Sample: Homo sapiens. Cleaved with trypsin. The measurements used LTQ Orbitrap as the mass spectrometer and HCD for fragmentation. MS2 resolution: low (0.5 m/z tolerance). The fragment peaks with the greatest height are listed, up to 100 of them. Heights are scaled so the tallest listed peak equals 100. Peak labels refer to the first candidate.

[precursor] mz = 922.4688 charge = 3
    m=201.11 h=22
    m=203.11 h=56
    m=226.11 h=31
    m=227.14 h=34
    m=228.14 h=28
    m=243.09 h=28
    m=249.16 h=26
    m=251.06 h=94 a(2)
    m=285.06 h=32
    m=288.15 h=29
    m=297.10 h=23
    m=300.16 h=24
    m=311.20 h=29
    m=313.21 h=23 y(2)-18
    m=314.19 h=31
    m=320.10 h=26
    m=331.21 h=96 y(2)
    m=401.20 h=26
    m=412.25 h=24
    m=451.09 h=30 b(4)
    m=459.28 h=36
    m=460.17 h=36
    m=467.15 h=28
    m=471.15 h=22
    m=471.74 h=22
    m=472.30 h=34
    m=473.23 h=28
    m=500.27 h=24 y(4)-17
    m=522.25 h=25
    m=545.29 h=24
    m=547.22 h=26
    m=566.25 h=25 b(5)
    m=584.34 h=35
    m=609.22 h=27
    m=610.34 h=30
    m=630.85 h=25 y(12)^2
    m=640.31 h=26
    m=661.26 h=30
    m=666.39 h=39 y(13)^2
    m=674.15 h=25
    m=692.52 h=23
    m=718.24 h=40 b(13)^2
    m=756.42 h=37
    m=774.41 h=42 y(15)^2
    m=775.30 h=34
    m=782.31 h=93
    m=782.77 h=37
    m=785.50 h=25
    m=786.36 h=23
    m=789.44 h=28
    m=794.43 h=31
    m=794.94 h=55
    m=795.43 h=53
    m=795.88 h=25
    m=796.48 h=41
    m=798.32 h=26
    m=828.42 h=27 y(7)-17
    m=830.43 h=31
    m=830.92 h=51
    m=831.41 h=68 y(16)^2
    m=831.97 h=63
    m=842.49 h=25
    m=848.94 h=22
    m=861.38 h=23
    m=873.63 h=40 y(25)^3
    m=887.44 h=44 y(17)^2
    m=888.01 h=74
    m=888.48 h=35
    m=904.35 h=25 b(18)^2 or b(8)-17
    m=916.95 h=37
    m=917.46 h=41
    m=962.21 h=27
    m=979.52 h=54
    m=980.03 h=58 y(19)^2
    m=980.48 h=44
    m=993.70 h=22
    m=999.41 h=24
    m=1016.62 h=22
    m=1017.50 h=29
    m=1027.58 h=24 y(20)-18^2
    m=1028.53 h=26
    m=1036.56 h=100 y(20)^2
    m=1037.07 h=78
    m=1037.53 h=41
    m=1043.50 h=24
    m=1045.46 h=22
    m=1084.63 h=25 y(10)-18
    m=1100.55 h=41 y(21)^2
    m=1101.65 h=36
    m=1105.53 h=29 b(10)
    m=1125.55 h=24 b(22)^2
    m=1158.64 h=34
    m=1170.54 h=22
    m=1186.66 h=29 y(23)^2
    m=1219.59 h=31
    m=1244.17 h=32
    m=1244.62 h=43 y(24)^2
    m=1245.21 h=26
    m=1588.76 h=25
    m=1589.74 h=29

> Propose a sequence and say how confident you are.
FMDGDKNIAIISEAASSGISLQADRR 99%

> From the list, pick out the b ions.
b4, b5, b10, b13 and b22.

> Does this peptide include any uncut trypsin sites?
The chain stayed uncut after K6 and R25, which makes 2.

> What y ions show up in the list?
y2, y12, y13, y15, y16, y17, y19, y20, y21, y23, y24 and y25.